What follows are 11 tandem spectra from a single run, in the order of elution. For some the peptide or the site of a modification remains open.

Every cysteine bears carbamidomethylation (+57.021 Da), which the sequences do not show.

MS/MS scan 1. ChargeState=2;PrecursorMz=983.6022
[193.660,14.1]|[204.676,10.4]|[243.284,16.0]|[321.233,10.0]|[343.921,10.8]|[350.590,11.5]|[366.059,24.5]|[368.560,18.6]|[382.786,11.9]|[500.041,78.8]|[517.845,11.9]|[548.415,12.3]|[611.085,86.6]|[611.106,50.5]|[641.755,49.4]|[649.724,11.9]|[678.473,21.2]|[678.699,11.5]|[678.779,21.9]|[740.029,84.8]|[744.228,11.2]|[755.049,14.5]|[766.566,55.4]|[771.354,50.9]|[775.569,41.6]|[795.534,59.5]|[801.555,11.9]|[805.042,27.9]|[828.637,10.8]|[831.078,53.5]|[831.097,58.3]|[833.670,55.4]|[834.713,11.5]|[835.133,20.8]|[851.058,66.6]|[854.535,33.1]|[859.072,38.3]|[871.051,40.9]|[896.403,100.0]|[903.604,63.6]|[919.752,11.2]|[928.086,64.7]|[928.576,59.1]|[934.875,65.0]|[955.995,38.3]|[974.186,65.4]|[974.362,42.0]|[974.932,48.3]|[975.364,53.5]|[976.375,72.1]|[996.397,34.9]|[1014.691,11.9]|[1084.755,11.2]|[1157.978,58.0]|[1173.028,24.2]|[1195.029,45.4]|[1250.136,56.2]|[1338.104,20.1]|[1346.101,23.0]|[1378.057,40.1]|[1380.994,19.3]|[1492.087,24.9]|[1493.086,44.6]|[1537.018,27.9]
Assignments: no assignments
Peptide matches: unidentified

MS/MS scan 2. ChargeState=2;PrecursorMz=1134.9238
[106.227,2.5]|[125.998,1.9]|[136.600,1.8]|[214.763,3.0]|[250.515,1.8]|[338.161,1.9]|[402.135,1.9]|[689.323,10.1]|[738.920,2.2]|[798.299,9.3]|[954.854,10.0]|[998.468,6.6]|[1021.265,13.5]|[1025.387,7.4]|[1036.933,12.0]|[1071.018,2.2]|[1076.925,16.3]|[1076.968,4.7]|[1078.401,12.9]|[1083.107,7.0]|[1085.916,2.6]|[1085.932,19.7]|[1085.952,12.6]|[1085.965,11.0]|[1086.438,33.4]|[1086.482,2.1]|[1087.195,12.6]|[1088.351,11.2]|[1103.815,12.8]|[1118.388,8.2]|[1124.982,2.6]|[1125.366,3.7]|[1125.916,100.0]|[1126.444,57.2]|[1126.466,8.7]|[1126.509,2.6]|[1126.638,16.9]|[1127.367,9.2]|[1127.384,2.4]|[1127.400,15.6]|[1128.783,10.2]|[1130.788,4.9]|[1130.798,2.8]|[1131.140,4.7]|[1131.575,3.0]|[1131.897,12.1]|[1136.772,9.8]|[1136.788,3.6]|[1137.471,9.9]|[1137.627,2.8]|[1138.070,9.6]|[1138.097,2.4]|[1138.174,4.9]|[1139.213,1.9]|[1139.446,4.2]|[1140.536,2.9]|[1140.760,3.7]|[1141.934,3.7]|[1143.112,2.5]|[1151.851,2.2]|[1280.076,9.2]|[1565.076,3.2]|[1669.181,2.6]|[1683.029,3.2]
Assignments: no assignments
Peptide matches: no peptide assigned

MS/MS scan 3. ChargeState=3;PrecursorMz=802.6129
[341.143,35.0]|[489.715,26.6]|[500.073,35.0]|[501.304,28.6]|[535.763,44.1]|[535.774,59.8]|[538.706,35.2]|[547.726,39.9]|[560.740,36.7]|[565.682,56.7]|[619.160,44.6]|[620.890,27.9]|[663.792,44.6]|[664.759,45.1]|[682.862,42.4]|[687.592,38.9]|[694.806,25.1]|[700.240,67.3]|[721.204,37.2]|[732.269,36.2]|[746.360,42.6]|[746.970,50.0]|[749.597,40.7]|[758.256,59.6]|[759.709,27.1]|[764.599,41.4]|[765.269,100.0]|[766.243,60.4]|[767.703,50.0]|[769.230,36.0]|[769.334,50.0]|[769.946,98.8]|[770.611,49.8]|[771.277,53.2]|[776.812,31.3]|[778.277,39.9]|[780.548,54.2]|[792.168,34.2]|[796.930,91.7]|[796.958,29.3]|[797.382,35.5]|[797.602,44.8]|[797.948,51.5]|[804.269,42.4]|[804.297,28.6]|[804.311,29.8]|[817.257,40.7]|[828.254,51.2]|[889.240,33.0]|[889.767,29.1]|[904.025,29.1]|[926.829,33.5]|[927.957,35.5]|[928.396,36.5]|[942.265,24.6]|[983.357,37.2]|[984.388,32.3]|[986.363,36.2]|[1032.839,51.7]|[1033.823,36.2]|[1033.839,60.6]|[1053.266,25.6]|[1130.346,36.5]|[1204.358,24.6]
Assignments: no assignments
Peptide matches: no peptide assigned

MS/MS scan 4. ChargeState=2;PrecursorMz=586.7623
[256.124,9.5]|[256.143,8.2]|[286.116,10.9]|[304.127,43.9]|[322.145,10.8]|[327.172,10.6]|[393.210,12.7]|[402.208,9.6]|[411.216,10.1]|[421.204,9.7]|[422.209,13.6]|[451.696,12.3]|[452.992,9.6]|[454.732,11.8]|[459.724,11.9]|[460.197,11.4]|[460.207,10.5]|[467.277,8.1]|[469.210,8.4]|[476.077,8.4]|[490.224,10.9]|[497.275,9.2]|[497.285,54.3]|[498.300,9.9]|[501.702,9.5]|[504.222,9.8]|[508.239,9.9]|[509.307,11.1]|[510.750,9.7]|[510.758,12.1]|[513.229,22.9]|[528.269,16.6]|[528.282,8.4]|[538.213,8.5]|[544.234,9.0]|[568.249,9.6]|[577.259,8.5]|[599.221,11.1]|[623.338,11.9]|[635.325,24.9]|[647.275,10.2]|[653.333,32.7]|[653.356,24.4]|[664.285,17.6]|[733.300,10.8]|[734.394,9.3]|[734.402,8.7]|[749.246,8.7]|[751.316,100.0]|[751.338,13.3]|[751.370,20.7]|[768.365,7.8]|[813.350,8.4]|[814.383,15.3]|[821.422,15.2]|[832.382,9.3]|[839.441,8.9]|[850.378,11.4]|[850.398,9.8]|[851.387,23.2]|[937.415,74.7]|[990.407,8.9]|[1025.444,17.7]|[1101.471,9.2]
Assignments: no assignments
Peptide matches: no reliable match

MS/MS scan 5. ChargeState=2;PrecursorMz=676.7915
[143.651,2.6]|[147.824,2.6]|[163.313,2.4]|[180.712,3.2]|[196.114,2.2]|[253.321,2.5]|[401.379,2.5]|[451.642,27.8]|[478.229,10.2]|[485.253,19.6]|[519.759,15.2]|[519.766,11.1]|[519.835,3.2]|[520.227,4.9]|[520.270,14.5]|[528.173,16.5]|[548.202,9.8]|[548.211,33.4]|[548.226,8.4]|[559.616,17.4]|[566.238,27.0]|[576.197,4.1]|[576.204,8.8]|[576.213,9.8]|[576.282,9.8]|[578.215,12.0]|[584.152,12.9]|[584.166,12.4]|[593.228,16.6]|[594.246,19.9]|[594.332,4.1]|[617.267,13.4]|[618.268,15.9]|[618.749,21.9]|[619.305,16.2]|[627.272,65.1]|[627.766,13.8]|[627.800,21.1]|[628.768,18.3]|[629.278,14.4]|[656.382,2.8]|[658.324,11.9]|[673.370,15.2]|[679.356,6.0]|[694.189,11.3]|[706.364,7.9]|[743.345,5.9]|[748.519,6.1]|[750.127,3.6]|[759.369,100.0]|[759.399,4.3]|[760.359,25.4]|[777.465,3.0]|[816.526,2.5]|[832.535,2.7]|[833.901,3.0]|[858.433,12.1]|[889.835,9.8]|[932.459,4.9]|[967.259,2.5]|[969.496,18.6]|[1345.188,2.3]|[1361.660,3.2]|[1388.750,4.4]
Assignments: no assignments
Peptide matches: no reliable match

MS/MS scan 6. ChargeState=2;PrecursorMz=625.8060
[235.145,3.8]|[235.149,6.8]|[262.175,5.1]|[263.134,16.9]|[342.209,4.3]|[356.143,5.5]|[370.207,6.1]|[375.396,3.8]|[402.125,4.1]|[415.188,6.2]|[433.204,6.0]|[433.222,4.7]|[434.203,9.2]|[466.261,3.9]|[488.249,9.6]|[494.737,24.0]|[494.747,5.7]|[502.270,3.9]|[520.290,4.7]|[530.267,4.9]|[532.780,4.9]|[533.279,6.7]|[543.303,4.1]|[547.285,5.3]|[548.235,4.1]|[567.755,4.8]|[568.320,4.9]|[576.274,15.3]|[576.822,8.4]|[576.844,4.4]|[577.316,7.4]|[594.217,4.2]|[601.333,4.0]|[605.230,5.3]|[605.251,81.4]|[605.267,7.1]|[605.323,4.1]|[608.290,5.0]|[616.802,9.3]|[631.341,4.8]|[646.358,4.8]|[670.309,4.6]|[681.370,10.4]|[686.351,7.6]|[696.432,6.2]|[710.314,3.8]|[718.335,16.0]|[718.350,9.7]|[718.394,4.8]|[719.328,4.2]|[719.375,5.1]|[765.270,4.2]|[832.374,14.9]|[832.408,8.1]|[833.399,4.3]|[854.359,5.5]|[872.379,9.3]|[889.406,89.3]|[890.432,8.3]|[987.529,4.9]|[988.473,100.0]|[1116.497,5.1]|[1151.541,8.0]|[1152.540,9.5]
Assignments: 530.267 is b6; 547.285 is y5; 616.802 is precursor-18^2+; 832.374 is b9
Peptide matches: {"TSAQAASSQSANK": 0.35}

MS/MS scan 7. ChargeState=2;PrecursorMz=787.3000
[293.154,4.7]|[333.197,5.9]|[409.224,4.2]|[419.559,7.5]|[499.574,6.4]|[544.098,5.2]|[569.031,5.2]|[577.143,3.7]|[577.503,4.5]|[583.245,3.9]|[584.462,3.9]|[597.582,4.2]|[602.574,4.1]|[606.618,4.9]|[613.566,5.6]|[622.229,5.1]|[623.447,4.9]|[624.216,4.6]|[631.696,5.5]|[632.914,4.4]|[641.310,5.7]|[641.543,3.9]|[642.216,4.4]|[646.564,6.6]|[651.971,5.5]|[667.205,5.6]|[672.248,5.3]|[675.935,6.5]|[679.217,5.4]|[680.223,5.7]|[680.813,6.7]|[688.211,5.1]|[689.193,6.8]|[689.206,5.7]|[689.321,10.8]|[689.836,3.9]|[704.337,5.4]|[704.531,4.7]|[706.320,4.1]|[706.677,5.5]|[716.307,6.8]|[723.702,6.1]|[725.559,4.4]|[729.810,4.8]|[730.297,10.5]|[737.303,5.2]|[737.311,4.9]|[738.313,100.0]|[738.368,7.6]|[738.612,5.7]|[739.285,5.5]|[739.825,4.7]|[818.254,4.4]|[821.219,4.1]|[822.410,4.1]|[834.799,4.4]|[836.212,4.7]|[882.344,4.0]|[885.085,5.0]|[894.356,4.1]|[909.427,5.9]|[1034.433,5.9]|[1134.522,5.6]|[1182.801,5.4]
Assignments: 409.224 is y3; 738.313 is precursor-98^2+; 822.410 is y8-98; 1034.433 is y10
Peptide matches: {"DKES[+79.9663]GGSGSS[+79.9663]LFSR": 0.15, "DKES[+79.9663]GGSGS[+79.9663]SLFSR": 0.15, "DKES[+79.9663]GGS[+79.9663]GSSLFSR": 0.10, "DKES[+79.9663]GGSGSSLFS[+79.9663]R": 0.05}
The peaks do not settle the modification site.

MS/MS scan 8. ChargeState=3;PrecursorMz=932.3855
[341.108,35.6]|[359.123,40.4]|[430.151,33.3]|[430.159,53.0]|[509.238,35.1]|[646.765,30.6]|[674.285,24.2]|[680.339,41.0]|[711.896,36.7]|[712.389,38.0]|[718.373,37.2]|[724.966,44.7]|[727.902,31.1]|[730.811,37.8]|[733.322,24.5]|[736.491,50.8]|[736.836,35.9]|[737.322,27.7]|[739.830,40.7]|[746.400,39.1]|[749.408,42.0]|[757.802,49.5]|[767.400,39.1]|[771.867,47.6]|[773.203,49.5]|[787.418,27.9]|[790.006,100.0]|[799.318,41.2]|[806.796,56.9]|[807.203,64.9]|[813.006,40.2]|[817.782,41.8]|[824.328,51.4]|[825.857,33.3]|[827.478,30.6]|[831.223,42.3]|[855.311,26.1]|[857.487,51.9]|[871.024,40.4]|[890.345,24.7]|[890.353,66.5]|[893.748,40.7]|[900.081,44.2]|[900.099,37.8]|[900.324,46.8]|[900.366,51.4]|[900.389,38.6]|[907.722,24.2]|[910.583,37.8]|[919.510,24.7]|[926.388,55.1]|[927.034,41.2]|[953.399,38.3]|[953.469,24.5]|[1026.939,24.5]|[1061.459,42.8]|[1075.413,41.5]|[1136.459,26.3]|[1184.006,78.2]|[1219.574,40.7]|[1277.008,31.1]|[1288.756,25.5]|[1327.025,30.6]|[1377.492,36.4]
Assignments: 341.108 is b4-18; 359.123 is b4; 430.159 is b5; 674.285 is b7; 825.857 is y14^2+; 890.353 is b9; 926.388 is precursor-18^3+; 953.399 is y17^2+; 1061.459 is y19^2+; 1075.413 is b20^2+
Peptide matches: {"GEGDAPFSEPGTTSTQRPS[+79.9663]S[+79.9663]PETATK": 0.15, "GEGDAPFSEPGTTS[+79.9663]TQRPSS[+79.9663]PETATK": 0.10, "GEGDAPFSEPGTTSTQRPSS[+79.9663]PET[+79.9663]ATK": 0.05}
The peaks do not settle the modification site.

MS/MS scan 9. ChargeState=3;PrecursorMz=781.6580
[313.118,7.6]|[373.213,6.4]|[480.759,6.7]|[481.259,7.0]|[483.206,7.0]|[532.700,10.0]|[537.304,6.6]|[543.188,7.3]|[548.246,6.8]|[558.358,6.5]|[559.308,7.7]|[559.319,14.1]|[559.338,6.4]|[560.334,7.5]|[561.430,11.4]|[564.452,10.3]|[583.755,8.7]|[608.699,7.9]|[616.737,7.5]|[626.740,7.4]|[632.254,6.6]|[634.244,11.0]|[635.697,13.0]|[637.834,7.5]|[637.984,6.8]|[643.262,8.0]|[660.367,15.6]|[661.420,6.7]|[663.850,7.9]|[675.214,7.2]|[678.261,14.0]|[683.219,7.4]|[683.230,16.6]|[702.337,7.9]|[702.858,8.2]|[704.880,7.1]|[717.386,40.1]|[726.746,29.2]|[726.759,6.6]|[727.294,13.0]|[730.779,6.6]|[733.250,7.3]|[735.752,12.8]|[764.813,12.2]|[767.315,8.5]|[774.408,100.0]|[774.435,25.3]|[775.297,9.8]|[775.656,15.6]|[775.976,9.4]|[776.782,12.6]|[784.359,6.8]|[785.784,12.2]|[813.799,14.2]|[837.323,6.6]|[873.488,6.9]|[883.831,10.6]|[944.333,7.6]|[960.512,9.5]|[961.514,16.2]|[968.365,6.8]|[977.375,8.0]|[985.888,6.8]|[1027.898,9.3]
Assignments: 373.213 is y3; 480.759 is y10^2+; 481.259 is y10^2+ 13C; 537.304 is y11^2+; 543.188 is b9-98^2+; 559.319 is y5; 635.697 is b10^2+; 660.367 is y6; 683.230 is b11-18^2+; 717.386 is y7; 726.746 is b12-18^2+; 735.752 is b12^2+; 764.813 is b14-98^2+; 774.408 is y8; 775.656 is precursor-18^3+; 775.976 is precursor-17^3+; 776.782 is b13-17^2+; 813.799 is b14^2+; 873.488 is y9; 883.831 is b16-18^2+; 960.512 is y10; 977.375 is b18-17^2+; 985.888 is b18^2+; 1027.898 is b19-17^2+
Peptide matches: {"RTSS[+79.9663]TCS[+79.9663]NESLSVGGTSVTPR": 0.15, "RTS[+79.9663]STCS[+79.9663]NESLSVGGTSVTPR": 0.15, "RTS[+79.9663]S[+79.9663]TCSNESLSVGGTSVTPR": 0.10, "RTSST[+79.9663]CS[+79.9663]NESLSVGGTSVTPR": 0.10}
The peaks do not settle the modification site.

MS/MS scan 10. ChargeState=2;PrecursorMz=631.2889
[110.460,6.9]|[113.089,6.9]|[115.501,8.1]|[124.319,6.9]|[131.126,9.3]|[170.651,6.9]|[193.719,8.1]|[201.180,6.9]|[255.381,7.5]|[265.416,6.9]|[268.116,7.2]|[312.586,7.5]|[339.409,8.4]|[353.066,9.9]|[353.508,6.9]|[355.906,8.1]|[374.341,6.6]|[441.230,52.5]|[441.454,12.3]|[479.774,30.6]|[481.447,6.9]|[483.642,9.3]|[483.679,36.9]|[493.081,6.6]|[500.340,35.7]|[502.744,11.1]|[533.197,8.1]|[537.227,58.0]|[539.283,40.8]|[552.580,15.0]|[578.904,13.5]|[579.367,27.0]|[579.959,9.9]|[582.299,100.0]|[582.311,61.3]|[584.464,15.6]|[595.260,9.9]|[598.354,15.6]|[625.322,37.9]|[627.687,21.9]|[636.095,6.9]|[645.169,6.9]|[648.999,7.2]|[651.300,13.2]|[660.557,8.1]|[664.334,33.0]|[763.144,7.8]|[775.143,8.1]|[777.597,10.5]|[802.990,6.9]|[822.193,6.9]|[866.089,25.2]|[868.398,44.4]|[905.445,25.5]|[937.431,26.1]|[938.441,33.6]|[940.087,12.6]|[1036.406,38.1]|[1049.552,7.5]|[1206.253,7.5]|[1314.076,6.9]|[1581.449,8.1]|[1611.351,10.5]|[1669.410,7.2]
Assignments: no assignments
Peptide matches: no confident match

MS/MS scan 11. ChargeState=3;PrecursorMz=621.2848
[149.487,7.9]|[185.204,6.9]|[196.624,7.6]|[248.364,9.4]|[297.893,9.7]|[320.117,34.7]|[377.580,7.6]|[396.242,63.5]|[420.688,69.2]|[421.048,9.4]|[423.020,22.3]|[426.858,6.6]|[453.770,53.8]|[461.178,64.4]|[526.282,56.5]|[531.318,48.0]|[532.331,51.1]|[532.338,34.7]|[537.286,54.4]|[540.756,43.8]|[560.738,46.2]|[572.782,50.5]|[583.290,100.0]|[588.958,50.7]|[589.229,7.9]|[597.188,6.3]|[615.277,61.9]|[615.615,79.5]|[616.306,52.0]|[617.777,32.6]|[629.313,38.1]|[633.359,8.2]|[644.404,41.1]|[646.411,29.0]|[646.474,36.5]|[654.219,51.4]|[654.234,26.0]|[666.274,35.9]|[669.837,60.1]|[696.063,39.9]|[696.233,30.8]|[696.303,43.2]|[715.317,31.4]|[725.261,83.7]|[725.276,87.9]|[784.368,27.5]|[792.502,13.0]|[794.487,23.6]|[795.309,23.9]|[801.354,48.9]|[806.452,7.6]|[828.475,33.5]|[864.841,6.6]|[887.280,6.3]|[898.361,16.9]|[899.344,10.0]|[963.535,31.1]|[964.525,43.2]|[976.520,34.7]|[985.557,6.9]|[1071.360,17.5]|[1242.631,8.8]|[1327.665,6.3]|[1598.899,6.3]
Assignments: no assignments
Peptide matches: unassigned

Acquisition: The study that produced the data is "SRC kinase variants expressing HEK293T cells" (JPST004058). Organism(s): Homo sapiens. Lysate digested with EasyPep Mini kit; phosphopeptides enriched with High-Select TiO2 kit; LC-MS/MS. Sample conditions: strain: HEK293T; material: cell lysate; extract: TiO2 phosphopeptide enrichment; genotype: GFP only (control). Digested with trypsin.